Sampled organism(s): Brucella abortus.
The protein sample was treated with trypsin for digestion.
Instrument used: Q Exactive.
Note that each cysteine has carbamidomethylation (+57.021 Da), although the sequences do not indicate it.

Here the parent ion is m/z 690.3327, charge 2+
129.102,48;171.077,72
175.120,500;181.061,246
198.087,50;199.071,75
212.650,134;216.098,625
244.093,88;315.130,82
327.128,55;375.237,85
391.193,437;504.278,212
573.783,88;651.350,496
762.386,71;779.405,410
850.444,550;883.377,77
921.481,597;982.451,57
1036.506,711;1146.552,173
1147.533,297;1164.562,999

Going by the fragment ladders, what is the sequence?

The neutral mass is 1378.651 Da for the 2+ precursor at m/z 690.3327.

The y series goes from the C-terminus, and its starting value is water plus a proton (19.018):
y1 175.120: +156.102 = R
y3 391.193: +216.073 = a gap consistent with D + T, or E + S
y4 504.278: +113.085 = L/I
y5 651.350: +147.072 = F
y6 779.405: +128.055 = Q
y7 850.444: +71.039 = A
y8 921.481: +71.037 = A
y9 1036.506: +115.025 = D
y10 1164.562: +128.056 = Q
Interval from the last y ion to the full peptide (MH+): 215.10 = a gap consistent with N + T, or Q + S

These steps get as far as <215.10>QDAAQFL<216.073>R, leaving the gaps open. L is written for L/I.

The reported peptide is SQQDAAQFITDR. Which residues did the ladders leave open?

SQ weighs 215.091, for the gap of 215.10.
TD weighs 216.075, for the gap of 216.073.
Peptide mass: 1378.648 Da (calculated).

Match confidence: 99%
Fragment ions: 1164.562: y10 | 1036.506: y9 | 216.098: b2 | 921.481: y8 | 850.444: y7 | 175.120: y1 | 651.350: y5 | 391.193: y3 | 779.405: y6 | 1147.533: y10-NH3 | 504.278: y4 | 1146.552: y10-H2O | 573.783: y10-H2O(2+) | 244.093: int(QD) | 315.130: int(QDA) | 199.071: b2-NH3 | 762.386: y6-NH3 | 327.128: b3-NH3 | 198.087: b2-H2O